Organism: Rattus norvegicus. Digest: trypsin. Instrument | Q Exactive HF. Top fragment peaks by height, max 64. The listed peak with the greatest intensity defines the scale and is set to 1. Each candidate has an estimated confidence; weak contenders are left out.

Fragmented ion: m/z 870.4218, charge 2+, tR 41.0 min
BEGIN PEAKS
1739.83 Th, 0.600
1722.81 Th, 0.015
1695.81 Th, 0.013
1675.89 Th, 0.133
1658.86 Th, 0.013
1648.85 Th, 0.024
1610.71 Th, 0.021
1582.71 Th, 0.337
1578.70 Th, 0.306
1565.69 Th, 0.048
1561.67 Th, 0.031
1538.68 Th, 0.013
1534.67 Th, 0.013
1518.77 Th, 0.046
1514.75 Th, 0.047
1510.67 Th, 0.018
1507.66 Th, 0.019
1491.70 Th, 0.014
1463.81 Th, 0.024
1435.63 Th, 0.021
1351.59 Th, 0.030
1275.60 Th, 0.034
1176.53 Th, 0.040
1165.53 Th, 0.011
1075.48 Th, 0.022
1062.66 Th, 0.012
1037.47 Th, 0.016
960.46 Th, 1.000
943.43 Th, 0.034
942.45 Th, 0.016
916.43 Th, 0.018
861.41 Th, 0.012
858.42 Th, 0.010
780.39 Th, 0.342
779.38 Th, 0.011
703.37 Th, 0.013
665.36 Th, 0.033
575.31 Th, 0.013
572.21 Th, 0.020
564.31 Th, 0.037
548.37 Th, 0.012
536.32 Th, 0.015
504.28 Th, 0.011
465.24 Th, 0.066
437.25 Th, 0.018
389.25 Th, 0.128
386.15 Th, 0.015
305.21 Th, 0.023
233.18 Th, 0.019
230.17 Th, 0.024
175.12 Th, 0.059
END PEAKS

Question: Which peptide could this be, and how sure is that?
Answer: (tmtpro)-C(cam)VTDPC(cam)QADTIR
Confidence: very strong

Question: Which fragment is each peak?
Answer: 175.12 -> y1 | 305.21 -> tag ion | 386.15 -> int(PC(cam)Q) | 389.25 -> y3 | 437.25 -> a1 | 465.24 -> b1 | 504.28 -> y4 | 536.32 -> a2 | 564.31 -> b2 | 572.21 -> int(PC(cam)QAD) | 575.31 -> y5 | 665.36 -> b3 | 703.37 -> y6 | 780.39 -> b4 | 861.41 -> precursor-H2O++ | 942.45 -> y8-H2O | 943.43 -> y8-NH3 | 960.46 -> y8 | 1037.47 -> b6 | 1075.48 -> y9 | 1165.53 -> b7 | 1176.53 -> y10 | 1275.60 -> y11 | 1351.59 -> b9 | 1739.83 -> precursor

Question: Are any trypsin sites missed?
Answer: None were missed.